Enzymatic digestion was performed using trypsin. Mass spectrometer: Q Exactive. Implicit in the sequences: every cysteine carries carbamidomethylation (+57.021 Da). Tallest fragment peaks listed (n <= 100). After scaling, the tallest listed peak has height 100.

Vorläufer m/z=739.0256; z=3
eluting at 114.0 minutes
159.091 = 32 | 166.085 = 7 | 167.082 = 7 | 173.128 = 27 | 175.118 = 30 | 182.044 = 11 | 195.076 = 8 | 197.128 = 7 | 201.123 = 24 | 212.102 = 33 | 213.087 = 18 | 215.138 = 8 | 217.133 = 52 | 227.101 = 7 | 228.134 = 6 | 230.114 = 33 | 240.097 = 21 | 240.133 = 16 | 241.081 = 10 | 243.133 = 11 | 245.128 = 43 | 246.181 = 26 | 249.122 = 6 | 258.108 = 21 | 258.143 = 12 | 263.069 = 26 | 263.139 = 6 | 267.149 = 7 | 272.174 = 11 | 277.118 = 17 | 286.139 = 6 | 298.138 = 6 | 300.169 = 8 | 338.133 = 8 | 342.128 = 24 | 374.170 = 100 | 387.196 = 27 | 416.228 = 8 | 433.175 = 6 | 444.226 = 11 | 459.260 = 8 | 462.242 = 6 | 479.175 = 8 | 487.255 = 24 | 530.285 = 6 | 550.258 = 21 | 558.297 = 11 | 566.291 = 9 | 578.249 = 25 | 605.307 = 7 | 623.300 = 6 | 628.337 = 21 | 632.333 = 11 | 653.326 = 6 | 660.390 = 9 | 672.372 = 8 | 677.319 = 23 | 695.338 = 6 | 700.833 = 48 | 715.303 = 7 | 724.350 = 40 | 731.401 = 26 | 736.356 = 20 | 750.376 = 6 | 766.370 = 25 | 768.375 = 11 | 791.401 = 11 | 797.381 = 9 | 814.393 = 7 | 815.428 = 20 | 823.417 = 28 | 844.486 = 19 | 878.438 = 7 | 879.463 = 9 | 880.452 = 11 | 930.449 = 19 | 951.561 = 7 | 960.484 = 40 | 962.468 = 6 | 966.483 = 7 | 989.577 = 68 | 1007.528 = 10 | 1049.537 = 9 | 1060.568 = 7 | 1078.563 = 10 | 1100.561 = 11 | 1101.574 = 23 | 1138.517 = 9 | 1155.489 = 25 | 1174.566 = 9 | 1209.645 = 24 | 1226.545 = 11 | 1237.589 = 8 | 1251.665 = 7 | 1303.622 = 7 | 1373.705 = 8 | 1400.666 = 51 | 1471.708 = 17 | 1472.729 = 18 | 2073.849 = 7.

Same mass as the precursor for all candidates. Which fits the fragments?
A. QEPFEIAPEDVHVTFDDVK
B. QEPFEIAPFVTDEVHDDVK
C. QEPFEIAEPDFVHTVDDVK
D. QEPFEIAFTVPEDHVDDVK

The answer is A.

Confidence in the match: 0.99
Assignments: y2 +VK (246.181), y5 +FDD (623.300), y6 +T (724.350), y7 +V (823.417), y8 +H (960.484), y9++ +V (530.285), y10 +D (1174.566), y11 +E (1303.622), y12 +P (1400.666), y12++ (700.833), y13 +A (1471.708), y13++ (736.356), y17+++ (653.326), b2 +QE (258.108), b2-H2O (240.097), b2-NH3 (241.081), b3-NH3 (338.133), b7-H2O (797.381), b10-H2O (1138.517), b11-H2O (1237.589), a2 (230.114), internal APE (298.138), internal PED (342.128), internal EPF (374.170), internal TFDD (479.175), internal PFEI (487.255)